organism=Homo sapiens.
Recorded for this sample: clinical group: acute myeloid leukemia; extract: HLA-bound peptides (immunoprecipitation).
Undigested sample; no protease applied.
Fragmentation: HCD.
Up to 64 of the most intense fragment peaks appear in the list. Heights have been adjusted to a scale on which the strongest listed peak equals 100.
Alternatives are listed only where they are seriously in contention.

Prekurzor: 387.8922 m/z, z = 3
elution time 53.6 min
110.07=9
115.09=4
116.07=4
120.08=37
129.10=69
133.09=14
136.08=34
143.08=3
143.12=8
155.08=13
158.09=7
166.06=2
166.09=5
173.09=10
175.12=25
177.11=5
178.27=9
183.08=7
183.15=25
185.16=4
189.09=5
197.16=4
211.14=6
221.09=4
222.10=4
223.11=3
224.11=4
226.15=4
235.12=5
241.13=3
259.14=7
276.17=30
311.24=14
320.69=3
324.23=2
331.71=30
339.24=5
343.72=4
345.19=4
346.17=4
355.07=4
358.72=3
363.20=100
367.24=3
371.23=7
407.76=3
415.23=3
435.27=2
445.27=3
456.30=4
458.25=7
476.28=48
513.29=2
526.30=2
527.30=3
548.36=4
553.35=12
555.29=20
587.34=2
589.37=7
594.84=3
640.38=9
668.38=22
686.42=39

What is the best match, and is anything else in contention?
EAFKPILSTR
Match confidence: 0.99

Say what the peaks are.
175.12 = y1, 276.17 = y2, 363.20 = y3, 476.28 = y4, 589.37 = y5, 686.42 = y6, 343.72 = y6^2+, 407.76 = y7^2+, 158.09 = y1-17, 259.14 = y2-17, 345.19 = y3-18, 346.17 = y3-17, 183.08 = b2-18, 555.29 = b5-18, 668.38 = b6-18, 173.09 = a2, 183.15 = PI-28 internal, 189.09 = ST internal, 211.14 = PI internal, 226.15 = KP internal, 324.23 = PIL internal, 339.24 = KPI internal, 120.08 = imm. F

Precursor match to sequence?
Using the theoretical m/z of 387.8924, one obtains an error of -0.5 ppm.

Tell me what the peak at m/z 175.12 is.
The m/z 175.12 peak is y1, meaning the last residue (R), charge 1+.

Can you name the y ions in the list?
y1, y2, y3, y4, y5, y6 and y7.

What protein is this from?
Proteasome assembly chaperone 1 (PSMG1, O95456), residues 248 to 257.